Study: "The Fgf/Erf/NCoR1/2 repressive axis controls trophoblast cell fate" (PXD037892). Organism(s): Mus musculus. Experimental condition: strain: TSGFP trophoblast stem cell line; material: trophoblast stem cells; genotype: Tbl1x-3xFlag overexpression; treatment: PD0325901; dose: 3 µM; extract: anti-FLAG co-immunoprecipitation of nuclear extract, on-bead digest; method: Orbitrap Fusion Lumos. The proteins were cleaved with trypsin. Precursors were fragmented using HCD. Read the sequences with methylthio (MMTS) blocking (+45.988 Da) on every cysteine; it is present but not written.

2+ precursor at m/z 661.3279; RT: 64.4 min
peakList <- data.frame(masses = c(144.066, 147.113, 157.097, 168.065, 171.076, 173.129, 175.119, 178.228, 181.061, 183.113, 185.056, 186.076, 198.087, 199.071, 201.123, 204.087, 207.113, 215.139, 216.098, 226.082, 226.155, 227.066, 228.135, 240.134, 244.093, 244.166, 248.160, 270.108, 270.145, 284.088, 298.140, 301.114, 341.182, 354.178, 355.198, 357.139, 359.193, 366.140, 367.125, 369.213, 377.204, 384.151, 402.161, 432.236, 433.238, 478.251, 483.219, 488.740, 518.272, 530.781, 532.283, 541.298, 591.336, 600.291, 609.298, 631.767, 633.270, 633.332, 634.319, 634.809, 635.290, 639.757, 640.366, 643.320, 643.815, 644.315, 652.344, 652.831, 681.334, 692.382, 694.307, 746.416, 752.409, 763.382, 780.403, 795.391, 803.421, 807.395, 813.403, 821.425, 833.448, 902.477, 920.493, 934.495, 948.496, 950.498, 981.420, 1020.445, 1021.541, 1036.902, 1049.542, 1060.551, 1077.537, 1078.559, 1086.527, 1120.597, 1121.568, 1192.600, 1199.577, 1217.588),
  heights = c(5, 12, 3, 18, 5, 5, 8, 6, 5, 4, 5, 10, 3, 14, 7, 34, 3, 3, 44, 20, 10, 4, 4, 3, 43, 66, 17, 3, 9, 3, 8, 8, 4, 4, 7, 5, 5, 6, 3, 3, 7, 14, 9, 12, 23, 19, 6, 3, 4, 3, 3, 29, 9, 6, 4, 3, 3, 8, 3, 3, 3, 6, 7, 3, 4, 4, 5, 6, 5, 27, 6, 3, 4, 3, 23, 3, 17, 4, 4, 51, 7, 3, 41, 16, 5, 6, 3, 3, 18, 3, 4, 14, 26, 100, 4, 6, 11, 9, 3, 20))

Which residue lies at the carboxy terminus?
Lysine, written K.

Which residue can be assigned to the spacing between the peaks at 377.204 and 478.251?
A difference of 101.047 is observed; it matches threonine (T), residue mass 101.048.

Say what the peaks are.
1078.559 y10; 821.425 y7; 216.098 a2; 244.093 b2; 920.493 y8; 692.382 y6; 226.082 b2-H2O; 478.251 y4; 1021.541 y9; 248.160 y2; 803.421 y7-H2O; 1060.551 y10-H2O; 384.151 b4-H2O; 147.113 y1; 591.336 y5; 402.161 b4; 301.114 b3; 377.204 y3; 201.123 internal-TV; 483.219 b5-H2O; 359.193 y3-H2O; 173.129 internal-TV-CO; 227.066 b2-NH3; 183.113 internal-TV-H2O; 284.088 b3-NH3; 530.781 y10-H2O²⁺; 215.139 internal-TL; 902.477 y8-H2O

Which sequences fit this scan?
NEGTVETLTETK [confident, 99%]

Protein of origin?
ATP-dependent RNA helicase DDX24 (Ddx24, Q9ESV0), residues 556 to 567.